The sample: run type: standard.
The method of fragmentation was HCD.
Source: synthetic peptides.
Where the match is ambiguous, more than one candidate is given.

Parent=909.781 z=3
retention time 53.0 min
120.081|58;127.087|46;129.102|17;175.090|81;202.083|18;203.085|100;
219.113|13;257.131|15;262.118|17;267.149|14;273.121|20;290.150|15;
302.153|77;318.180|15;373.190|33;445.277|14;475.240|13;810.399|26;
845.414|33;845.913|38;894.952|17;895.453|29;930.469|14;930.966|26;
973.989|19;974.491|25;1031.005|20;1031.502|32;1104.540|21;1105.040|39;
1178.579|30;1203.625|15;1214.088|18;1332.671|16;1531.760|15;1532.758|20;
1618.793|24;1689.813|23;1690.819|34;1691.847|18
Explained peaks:
y4	445.277
y13	1531.760
y14	1618.793
y15	1689.813
y15++	845.414
y16++	894.952
y17++	930.469
y18++	973.989
y19++	1031.005
y20++	1104.540
b2	203.085
b3	302.153
b4	373.190
y1-H2O	129.102
b12-H2O	1178.579
a2	175.090
int(NS)	202.083
int(AF)	219.113
int(FN)	262.118
int(NSA)	273.121
int(VAF)	318.180
imm. F	120.081
y15++ 13C	845.913
y16++ 13C	895.453
y17++ 13C	930.966
y18++ 13C	974.491
y19++ 13C	1031.502
y20++ 13C	1105.040
y13 13C	1532.758
y15 13C	1690.819
Proposed peptides:
- AMVAFFNSAVASAEEEQARLC[Carbamidomethyl]GQLK (confidence 0.99)
PTMs: carbamidomethylation on C21; Formula: C117H187N33O38S2; Monoisotopic mass: 2726.3156 Da; Matched intensity: 83%; Bond coverage: 12 of 24; Observed mass: 2726.321 Da; Order not fixed by the main ion series: A1-M2, A13-C21, G22-K25